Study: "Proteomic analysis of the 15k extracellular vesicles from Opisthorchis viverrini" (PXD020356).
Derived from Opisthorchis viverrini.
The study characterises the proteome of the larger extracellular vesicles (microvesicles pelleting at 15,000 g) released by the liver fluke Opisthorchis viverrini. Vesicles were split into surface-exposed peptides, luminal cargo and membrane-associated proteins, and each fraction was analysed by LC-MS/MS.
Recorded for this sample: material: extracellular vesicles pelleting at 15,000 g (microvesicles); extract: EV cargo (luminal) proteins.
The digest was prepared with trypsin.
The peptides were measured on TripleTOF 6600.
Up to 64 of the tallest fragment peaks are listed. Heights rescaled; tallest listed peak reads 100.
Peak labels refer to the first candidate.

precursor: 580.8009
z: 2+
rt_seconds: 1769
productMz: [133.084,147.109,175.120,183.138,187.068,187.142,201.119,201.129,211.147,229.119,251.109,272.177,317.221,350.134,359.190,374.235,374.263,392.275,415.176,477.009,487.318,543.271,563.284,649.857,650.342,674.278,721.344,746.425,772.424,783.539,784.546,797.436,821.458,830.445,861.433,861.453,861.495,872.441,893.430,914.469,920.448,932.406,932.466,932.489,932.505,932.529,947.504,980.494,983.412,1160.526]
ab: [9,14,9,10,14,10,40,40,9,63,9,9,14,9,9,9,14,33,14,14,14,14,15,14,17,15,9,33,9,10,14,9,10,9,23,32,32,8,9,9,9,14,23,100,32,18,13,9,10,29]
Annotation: y3 +GLK = 317.22, y4 +G = 374.24, y5 +I = 487.32, y7 +C[Carbamidomethyl]V = 746.43, y8 +D = 861.45, y9 +A = 932.49, b2 +DL = 229.12, b4 +AD = 415.18, b6 +C[Carbamidomethyl]V = 674.28, y9-18 = 914.47
Likeliest peptide: DLADC[Carbamidomethyl]VIGGLK
Match confidence: 0.99
Mods: carbamidomethylation on C5; Chemical formula: C49H85N13O17S; Precursor mass error: -3.0 ppm; Cleavages seen: 6 of 10; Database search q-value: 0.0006; Protein match: SH3 domain-containing protein (T265_11579, A0A074Z918); Residues: 8-18; Species: Opisthorchis viverrini; Residues whose order the peaks leave open: D1-L2, C5-V6, G9-K11